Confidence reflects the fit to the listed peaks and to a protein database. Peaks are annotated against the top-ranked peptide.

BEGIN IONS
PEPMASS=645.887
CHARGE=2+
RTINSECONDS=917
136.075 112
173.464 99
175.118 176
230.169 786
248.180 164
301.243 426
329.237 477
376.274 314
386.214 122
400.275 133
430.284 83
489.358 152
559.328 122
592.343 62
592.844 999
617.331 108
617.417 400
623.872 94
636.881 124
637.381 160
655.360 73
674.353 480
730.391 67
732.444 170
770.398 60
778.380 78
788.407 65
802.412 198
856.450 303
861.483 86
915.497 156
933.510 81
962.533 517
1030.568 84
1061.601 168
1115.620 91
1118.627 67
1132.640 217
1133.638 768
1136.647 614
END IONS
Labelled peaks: 376.274 = y1; 489.358 = y2; 617.417 = y3; 732.444 = y4; 861.483 = y5; 962.533 = y6; 329.237 = b1; 430.284 = b2; 559.328 = b3; 674.353 = b4; 802.412 = b5; 915.497 = b6; 301.243 = a1; 636.881 = prec-H2O++; 230.169 = cleaved tag; 637.381 = prec-H2O++ isotope
Possible identities:
* (+229.16)-VTEDQLK(+229.16) (secure, 99%)
Monoisotopic mass: 1289.7597 Da
Explained intensity: 49%
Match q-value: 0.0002
Order taken from the database: none

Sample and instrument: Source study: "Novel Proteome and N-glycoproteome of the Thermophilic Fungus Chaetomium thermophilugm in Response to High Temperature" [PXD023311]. The sample is from Thermochaetoides thermophila. Sample conditions: strain: CGMCC 3.17990; material: mycelium; medium: CCM medium; time: 3 days growth; temperature: 30, 50 and 55 °C mixed in one TMT set; fraction: 10. Protease used: trypsin. Instrument: Q Exactive Plus; fragmentation: HCD.